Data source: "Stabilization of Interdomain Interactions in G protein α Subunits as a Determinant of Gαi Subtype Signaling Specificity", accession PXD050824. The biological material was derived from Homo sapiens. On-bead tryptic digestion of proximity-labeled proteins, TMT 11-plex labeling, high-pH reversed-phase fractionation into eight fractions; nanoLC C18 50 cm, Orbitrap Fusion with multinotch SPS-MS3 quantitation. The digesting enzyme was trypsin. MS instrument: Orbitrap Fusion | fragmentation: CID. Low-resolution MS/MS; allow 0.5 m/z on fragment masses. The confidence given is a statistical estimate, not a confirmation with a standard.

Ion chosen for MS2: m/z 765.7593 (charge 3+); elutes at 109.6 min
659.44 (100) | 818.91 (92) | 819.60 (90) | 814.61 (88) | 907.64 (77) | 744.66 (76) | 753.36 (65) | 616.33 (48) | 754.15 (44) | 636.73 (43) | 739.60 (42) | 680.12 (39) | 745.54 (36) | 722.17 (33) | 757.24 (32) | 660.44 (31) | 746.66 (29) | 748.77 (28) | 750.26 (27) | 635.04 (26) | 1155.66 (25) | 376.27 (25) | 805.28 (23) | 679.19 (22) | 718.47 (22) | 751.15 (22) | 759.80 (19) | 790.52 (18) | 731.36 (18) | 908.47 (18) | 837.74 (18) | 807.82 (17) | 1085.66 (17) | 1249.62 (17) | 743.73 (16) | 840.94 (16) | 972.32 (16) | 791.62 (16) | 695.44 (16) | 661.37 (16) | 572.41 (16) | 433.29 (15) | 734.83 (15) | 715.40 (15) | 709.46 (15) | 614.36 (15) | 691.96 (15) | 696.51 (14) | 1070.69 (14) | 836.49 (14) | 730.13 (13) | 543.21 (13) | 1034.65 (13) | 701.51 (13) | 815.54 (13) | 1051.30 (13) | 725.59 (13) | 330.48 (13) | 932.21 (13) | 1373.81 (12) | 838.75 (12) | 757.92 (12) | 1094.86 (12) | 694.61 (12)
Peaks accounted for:
376.27: y1 +K(tmt)
433.29: y2 +G
659.44: y4 +PE
330.48: y4²⁺
790.52: y5 +M
748.77: y12²⁺
572.41: b7²⁺
636.73: b8²⁺ +Q
680.12: b9²⁺ +S
753.36: b10²⁺ +F
818.91: b11²⁺ +M
932.21: b13²⁺ +PE
744.66: b10-H2O²⁺
759.80: precursor-H2O³⁺
660.44: y4 13C
Rank 1: (tmt)-DK(tmt)PGSSLQSFMPEGK(tmt)
Confidence: 99%
Mods: a TMT 6/10/11-plex tag on the N-terminus, a TMT 6/10/11-plex tag on K2 and a TMT 6/10/11-plex tag on K15
Precursor mass error: +0.5 ppm
Bonds covered: 8 of 14
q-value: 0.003
Protein: SHC SH2 domain-binding protein 1 (SHCBP1, Q8NEM2)